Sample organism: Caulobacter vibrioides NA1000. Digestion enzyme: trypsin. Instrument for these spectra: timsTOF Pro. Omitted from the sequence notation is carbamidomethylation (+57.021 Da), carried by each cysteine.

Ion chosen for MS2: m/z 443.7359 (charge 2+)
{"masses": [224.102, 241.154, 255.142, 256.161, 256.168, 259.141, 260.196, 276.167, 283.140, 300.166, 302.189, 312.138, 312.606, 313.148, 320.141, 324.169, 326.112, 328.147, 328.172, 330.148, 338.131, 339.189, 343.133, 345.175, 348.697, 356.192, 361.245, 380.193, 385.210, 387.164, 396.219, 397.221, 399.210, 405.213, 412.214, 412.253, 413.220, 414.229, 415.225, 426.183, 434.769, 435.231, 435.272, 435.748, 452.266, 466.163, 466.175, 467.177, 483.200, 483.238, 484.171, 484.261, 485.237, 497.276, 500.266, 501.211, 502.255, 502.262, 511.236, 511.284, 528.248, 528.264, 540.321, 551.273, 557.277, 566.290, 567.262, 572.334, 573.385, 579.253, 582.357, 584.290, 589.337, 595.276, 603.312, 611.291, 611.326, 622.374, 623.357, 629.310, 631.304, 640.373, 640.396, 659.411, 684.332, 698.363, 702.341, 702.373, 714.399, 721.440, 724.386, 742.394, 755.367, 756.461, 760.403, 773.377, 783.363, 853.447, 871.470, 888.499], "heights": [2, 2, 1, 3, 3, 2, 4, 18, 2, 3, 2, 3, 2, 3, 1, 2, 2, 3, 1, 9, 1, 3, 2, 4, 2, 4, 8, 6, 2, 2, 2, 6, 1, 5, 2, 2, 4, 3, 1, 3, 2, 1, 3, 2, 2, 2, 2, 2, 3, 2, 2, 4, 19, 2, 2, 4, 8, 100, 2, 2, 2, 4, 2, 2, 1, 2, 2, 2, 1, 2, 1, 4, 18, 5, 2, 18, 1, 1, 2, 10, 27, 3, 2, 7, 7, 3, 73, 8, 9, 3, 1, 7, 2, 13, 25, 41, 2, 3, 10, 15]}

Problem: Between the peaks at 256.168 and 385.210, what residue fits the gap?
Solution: The peaks are 129.042 apart, matching glutamate (E) with residue mass 129.043.

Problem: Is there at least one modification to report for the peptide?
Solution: No modification to report.

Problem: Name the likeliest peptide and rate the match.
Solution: LAAEPETR (confidence 0.99)

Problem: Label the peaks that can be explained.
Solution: 256.168 is b3, 259.141 is y2-NH3, 276.167 is y2, 385.210 is b4, 405.213 is y3, 485.237 is y4-NH3, 502.262 is y4, 631.304 is y5, 684.332 is y6-H2O, 702.341 is y6, 755.367 is y7-H2O, 773.377 is y7

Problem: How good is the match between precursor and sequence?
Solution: theoretical_mz=443.7351; error=+1.9 ppm.

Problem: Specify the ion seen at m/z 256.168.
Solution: m/z 256.168, ion b3, the first 3 residues (LAA), charge 1+.

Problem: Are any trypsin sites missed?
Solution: No missed sites.